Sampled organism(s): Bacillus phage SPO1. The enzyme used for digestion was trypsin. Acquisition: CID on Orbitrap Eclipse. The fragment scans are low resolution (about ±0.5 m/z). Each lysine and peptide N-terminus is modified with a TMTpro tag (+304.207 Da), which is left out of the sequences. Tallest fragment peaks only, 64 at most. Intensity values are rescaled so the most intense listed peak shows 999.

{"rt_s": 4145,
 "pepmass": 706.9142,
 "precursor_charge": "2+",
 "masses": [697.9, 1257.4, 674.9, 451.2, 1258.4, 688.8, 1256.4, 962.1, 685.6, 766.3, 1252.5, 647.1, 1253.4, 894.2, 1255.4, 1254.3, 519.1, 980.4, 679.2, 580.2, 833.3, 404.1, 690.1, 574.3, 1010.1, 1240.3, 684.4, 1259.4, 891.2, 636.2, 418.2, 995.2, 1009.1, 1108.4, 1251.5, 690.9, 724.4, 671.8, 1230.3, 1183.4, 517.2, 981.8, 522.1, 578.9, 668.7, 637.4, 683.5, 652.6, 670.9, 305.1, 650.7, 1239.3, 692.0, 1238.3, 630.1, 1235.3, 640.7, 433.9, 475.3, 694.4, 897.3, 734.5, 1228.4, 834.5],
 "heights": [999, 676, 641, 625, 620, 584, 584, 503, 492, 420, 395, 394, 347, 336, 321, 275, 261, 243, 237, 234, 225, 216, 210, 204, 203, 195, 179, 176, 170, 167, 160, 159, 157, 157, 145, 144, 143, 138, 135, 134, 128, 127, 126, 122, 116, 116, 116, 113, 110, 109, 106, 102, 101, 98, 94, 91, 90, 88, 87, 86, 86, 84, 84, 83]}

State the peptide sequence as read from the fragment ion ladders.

Precursor (2+) at m/z 706.9142: neutral mass 1411.814 Da.

With water plus a proton (19.018) as the starting point, the y ladder from the C-terminus reads:
y1 451.2: +432.2 = K(+304.21)
y2 580.2: +129.0 = E
y3 679.2: +99.0 = V
y4 766.3: +87.1 = S
y6 995.2: +228.9 = a gap that may be D + N, or Q + T (this step gives no order)
Step from the final y ion to the whole peptide (MH+): 417.6 = L/I with the terminal +304.21

The b series is read from the N-terminus and starts from a proton (1.007):
b1 418.2: +417.2 = L/I with the terminal +304.21
b3 647.1: +228.9 = a gap that may be D + N, or Q + T (this step gives no order)
b? 833.3: +186.2 = a gap that may be W, or A + D, or E + G, or S + V (this step gives no order)
From the last b ion to the whole peptide (MH+ - H2O): 561.5 = a gap that may be E + K(+304.21) (this step gives no order)

What the steps support is L[228.9]SVEK; they leave the rest open. Any L could be I.

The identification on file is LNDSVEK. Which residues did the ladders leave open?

228.9 Da is ND, whose residues add up to 229.070.
Whole peptide: calculated 1411.817 Da, measured 1411.814.

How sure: fairly confident, 95%
Peak identities: y1 +K = 451.2; y2 +E = 580.2; y3 +V = 679.2; y4 +S = 766.3; y6 +ND = 995.2; b1 +L = 418.2; b3 +ND = 647.1; b5 +SV = 833.3; precursor-H2O²⁺ = 697.9